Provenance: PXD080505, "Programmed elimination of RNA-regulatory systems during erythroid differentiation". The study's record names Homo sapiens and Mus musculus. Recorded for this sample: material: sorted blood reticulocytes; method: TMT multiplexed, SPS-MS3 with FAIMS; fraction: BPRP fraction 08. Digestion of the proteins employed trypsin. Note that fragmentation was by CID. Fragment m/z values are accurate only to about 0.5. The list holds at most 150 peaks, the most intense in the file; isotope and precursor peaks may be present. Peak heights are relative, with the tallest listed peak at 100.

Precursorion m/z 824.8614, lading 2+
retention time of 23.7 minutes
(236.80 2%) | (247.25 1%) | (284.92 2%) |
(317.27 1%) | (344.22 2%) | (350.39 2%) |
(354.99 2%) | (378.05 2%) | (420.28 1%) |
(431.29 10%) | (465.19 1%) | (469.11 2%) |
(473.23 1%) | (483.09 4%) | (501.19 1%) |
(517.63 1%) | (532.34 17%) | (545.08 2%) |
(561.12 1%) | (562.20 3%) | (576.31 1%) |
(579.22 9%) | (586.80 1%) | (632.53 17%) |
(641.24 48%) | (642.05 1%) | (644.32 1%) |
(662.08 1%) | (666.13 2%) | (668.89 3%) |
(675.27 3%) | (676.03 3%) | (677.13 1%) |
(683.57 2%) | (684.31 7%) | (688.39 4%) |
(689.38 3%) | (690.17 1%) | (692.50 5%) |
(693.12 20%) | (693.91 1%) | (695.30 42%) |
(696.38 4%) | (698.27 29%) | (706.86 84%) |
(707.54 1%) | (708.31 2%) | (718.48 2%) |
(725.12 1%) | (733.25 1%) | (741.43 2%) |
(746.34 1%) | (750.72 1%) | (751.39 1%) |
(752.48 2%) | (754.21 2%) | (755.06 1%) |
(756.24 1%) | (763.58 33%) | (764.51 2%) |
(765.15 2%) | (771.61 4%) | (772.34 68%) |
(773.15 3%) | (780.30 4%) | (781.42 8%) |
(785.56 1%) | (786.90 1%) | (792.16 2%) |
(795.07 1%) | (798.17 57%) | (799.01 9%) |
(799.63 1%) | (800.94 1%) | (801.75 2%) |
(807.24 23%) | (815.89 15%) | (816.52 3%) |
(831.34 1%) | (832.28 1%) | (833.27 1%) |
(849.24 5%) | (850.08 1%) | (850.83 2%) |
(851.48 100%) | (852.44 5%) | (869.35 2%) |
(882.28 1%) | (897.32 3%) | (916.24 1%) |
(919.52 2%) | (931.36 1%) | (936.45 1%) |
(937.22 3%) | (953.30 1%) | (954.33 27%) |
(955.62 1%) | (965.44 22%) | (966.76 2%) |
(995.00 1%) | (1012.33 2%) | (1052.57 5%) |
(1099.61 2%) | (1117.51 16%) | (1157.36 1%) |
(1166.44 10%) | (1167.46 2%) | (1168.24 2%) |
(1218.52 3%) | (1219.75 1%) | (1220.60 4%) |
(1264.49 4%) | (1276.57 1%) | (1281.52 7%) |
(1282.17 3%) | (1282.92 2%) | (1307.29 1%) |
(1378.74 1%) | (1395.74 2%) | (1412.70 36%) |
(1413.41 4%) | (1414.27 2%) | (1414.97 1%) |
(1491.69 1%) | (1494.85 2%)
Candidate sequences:
1) [TMT6plex]-NSTYGVNSNDMMS | 0.99
PTMs: a TMT 6/10/11-plex tag on the N-terminus | Molecular formula: C63[13C]4H106N17[15N]O26S2 | Calculated mass: 1647.7072 Da | Precursor error: +0.7 ppm | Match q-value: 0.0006 | Neutral mass: 1647.708 Da | Stretches of unproven order: M12-S13
Peak annotations: 851.48 is b6; 798.17 is y7; 695.30 is b4; 1412.70 is b11; 954.33 is y9; 965.44 is b7; 532.34 is b3; 1117.51 is y10; 815.89 is prec-H2O++; 431.29 is b2; 1166.44 is b9; 799.01 is y7 13C; 579.22 is y5-H2O; 781.42 is y7-NH3; 684.31 is y6; 1281.52 is b10; 1052.57 is b8; 852.44 is b6 13C; 1264.49 is b10-NH3; 483.09 is y4; 696.38 is b4 13C; 780.30 is y7-H2O; 897.32 is y8; 1218.52 is y11; 666.13 is y6-H2O; 344.22 is b1; 1395.74 is b11-NH3; 752.48 is b5; 1167.46 is b9 13C